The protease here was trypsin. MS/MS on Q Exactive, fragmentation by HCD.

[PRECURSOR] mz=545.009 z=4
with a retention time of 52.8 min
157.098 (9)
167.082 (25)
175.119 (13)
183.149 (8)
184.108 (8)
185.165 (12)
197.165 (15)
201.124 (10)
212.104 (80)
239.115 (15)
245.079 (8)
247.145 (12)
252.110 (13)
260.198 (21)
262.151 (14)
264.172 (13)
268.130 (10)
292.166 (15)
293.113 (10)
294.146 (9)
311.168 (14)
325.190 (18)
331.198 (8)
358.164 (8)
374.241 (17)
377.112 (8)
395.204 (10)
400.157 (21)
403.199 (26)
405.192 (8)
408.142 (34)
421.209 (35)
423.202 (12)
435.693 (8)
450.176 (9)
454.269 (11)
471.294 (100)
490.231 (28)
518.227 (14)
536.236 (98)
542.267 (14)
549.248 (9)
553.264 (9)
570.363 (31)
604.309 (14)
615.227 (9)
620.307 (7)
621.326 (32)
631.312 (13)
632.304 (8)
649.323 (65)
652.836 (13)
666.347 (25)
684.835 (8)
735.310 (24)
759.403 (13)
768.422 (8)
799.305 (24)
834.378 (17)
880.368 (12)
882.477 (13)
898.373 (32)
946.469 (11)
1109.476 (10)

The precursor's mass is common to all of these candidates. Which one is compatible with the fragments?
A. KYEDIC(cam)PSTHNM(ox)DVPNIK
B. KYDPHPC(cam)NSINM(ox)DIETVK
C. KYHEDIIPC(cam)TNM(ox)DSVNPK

Final answer: A, KYEDIC(cam)PSTHNM(ox)DVPNIK.

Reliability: almost certain
Identified fragments:
184.108 internal-PN-CO
212.104 internal-PN
239.115 internal-TH
245.079 internal-ED
252.110 internal-HN
260.198 y2
264.172 a2
292.166 b2
293.113 internal-YE
325.190 internal-PNI
358.164 internal-EDI
374.241 y3
377.112 internal-NM(ox)D
403.199 b3-H2O
408.142 internal-YED
421.209 b3
423.202 internal-PSTH
454.269 y4-NH3
471.294 y4
518.227 b4-H2O
536.236 b4
542.267 y9^2
570.363 y5
621.326 a5
631.312 b5-H2O
649.323 b5
652.836 y12-CH4SO^2
684.835 y12^2
768.422 y7-CH4SO
946.469 y8